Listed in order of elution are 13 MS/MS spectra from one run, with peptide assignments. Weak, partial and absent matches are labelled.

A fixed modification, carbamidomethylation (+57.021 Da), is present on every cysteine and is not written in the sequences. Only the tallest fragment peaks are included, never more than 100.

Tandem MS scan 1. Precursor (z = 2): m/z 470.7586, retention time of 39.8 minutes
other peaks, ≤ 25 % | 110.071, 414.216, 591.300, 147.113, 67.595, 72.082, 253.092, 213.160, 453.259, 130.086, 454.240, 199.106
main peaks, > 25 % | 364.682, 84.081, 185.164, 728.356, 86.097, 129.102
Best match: LVHDLSEK, fairly high, 95%
Matched peaks: 364.68 is y6(2+) | 84.08 is immonium K-NH3 | 185.16 is a2 | 728.36 is y6 | 86.10 is immonium L/I | 129.10 is y1-H2O | 110.07 is immonium H | 414.22 is y7(2+) | 591.30 is y5 | 147.11 is y1 | 72.08 is immonium V | 253.09 is HD internal | 213.16 is b2 | 130.09 is y1-NH3

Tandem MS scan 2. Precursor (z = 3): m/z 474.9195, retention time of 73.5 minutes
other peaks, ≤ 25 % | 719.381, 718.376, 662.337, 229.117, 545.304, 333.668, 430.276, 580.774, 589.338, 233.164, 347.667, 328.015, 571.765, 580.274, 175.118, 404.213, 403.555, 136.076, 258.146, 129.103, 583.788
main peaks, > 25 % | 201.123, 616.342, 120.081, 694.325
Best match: VDGREHIADALAR, high, 99%
Matched peaks: 616.34 is y6 | 694.33 is b6 | 662.34 is y12(2+) | 545.30 is y5 | 430.28 is y4 | 347.67 is b6(2+) | 175.12 is y1 | 404.21 is b7(2+) | 403.56 is y11(3+)

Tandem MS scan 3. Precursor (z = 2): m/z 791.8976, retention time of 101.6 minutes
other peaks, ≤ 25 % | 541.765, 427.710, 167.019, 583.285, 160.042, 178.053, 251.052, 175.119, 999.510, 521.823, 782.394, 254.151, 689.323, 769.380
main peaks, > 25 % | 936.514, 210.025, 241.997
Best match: no peptide assigned

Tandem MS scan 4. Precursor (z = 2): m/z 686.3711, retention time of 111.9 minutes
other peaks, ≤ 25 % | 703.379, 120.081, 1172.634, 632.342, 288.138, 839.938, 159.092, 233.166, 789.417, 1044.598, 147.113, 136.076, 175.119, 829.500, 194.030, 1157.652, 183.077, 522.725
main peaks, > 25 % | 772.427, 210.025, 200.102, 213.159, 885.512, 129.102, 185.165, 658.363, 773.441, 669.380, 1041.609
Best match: AQMGVIPAQSTLR, fairly high, 85%
Matched peaks: 772.43 is y7 | 200.10 is b2 | 213.16 is VI internal | 885.51 is y8 | 185.17 is VI-CO internal | 658.36 is y6-NH3 | 1041.61 is y10 | 1172.63 is y11 | 288.14 is MGV internal | 175.12 is y1 | 183.08 is b2-NH3

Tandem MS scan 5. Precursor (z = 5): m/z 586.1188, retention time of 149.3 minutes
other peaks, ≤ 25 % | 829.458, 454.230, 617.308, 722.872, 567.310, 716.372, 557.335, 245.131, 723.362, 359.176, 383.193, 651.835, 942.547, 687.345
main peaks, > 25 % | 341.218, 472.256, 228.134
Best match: no peptide assigned

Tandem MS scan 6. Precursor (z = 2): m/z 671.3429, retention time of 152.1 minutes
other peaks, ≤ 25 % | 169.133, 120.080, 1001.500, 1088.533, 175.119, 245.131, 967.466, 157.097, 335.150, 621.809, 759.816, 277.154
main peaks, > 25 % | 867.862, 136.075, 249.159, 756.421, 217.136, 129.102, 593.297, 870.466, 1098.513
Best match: VGPSMNPEELIR, high, 99%
Matched peaks: 756.42 is y6 | 129.10 is a2 | 593.30 is y10(2+) | 870.47 is y7 | 1001.50 is y8 | 1088.53 is y9 | 175.12 is y1 | 157.10 is b2 | 621.81 is y11(2+)

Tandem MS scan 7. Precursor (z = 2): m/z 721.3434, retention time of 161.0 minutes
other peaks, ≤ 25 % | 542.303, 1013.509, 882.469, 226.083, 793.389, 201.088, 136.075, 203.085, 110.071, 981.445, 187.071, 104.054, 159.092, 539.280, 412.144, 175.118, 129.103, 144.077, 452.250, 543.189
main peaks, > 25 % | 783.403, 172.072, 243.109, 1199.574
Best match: NGAGEMVPFSSFAK, high, 99%
Matched peaks: 783.40 is y7 | 172.07 is b2 | 243.11 is b3 | 1199.57 is y11 | 1013.51 is y9 | 882.47 is y8 | 226.08 is b3-NH3 | 187.07 is GE internal | 104.05 is immonium M | 539.28 is y5 | 412.14 is b5-NH3 | 129.10 is y1-H2O | 144.08 is a2 | 452.25 is y4 | 543.19 is b6-NH3

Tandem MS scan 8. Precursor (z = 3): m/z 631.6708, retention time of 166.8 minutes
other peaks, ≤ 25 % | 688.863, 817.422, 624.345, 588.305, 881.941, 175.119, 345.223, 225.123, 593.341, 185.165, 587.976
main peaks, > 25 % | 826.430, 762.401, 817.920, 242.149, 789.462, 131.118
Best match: LQQFENAVLAYRDAVR, fairly high, 90%
Matched peaks: 826.43 is y14(2+) | 762.40 is y13(2+) | 817.92 is y14-NH3(2+) | 242.15 is b2 | 688.86 is y12(2+) | 817.42 is y14-H2O(2+) | 624.35 is y11(2+) | 881.94 is y15-NH3(2+) | 175.12 is y1 | 345.22 is y3 | 225.12 is b2-NH3

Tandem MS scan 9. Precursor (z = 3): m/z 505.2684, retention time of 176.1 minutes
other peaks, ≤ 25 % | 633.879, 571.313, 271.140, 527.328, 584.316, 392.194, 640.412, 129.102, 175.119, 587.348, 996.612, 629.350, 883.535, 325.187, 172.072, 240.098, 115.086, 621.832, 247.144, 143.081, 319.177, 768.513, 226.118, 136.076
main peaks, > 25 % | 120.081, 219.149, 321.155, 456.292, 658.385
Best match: unknown
Several fragments fit a peptide of similar m/z: FVNGVLDKLAPALR (3+, m/z 504.97): 175.12 is y1 | 247.14 is b2 | 456.29 is y4 | 527.33 is y5 | 640.41 is y6 | 768.51 is y7 | 883.54 is y8

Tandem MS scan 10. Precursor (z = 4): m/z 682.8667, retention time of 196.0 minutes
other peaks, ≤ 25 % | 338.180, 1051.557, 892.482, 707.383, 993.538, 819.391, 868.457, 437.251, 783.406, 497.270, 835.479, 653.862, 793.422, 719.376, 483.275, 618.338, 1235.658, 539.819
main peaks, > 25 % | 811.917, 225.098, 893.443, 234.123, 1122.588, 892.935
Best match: SHLVKEIDALGGAMALATDKSGIQFR, high, 99%
Matched peaks: 811.92 is y16(2+) | 225.10 is b2 | 1122.59 is y10 | 338.18 is b3 | 1051.56 is y9 | 707.38 is y6 | 993.54 is b9 | 868.46 is y17(2+) | 437.25 is b4 | 783.41 is y15(2+) | 497.27 is b9(2+) | 835.48 is y7 | 653.86 is y12(2+) | 719.38 is y13(2+) | 618.34 is y11(2+) | 1235.66 is y11

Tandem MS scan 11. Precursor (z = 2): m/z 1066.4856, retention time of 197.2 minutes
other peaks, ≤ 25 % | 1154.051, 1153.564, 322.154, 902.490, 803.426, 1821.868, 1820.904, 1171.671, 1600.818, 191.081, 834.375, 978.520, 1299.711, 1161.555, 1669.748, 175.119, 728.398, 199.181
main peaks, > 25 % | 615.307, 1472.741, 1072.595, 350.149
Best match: YWIDYDDFSQALPQNEK, low, 45% / YWIDYDDFSQAIPQNEK, low, 45%
Matched peaks for the first candidate: 615.31 is y5 | 350.15 is b2 | 322.15 is a2 | 1669.75 is y14 | 728.40 is y6

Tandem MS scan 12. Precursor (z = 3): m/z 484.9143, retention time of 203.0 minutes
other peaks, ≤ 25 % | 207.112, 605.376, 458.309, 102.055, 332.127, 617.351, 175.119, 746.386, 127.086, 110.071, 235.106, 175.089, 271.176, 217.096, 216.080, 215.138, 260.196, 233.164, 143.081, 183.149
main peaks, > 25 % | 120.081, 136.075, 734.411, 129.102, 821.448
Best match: not identified

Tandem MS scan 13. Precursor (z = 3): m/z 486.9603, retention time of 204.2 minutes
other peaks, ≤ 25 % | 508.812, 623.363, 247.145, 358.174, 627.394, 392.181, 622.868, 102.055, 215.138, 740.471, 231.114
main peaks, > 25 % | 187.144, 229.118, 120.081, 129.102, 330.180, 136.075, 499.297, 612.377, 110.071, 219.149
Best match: TILDYLIKPLNR, fairly high, 90%
Matched peaks: 187.14 is a2 | 229.12 is LD internal | 136.08 is immonium Y | 499.30 is y4 | 508.81 is y8(2+) | 627.39 is y5 | 392.18 is LDY internal | 622.87 is y10(2+) | 215.14 is b2 | 740.47 is y6

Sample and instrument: Sample species: Pseudomonas putida KT2440. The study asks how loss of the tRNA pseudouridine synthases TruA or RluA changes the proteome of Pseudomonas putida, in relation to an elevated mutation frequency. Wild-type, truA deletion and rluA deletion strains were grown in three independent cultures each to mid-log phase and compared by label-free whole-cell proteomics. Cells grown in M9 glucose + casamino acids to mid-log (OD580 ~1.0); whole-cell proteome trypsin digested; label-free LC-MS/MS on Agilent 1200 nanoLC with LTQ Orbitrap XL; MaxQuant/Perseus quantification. The sample: strain: PaW85 (KT2440 isogenic); material: whole cells; genotype: truA deletion; medium: M9 glucose + casamino acids; time: mid-log phase. The protein sample was treated with trypsin for digestion. What were the spectra measured on? LTQ Orbitrap XL.